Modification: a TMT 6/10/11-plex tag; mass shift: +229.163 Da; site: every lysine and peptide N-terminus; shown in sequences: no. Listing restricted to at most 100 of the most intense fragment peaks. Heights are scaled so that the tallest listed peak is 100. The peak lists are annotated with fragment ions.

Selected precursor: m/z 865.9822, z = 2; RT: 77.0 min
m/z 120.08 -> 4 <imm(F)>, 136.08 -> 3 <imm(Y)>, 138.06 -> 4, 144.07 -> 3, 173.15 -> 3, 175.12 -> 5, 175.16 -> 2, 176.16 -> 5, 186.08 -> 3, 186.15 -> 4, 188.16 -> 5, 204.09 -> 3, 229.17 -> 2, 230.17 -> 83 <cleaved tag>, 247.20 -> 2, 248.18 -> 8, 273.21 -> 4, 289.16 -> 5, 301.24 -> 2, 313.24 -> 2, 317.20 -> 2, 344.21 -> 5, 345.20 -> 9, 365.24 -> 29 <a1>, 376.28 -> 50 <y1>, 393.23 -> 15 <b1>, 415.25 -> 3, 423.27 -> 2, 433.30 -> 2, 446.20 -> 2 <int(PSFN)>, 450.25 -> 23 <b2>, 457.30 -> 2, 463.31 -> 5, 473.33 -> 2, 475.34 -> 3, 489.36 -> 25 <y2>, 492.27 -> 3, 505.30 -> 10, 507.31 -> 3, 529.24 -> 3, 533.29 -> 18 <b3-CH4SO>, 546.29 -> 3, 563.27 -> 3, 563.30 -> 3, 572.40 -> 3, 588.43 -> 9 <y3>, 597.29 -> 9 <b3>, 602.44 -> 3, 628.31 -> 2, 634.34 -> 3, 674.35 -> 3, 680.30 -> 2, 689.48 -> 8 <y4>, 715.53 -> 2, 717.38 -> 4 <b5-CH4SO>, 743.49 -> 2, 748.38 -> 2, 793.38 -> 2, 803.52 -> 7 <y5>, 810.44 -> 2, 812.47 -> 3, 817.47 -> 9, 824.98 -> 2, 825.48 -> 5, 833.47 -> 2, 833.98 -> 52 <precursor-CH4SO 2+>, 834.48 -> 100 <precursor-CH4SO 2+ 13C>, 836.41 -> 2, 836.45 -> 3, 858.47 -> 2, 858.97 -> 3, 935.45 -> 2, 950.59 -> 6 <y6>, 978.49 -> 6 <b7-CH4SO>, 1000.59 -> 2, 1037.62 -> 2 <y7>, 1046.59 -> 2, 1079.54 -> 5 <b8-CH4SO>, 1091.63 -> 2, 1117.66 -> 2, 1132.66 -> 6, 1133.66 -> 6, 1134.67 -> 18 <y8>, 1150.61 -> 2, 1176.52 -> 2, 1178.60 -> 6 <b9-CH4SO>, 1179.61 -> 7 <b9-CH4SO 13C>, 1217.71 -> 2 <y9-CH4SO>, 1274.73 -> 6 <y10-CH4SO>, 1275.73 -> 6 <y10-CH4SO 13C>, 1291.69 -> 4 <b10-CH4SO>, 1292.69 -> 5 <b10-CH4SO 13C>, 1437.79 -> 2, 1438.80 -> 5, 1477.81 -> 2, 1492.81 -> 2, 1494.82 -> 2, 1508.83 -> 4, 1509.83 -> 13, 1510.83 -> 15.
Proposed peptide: YGM[Oxidation]PSFNTVLK
ID confidence: near certain, 99%
Calculated monoisotopic mass: 1729.9479 Da | Intensity explained: 67% | Bonds covered: 10 of 10 | Observed mass: 1729.950 Da | Residues whose order the peaks leave open: none

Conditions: Sample: Drosophila melanogaster. Sample conditions: run type: fraction series; strain: w1118; material: thorax (skeletal muscle), male; mixed conditions: age 1 week and 8 weeks; fraction: 12. Proteolysis was carried out with trypsin. For these measurements the instrument was Orbitrap Fusion and fragmentation was done by HCD.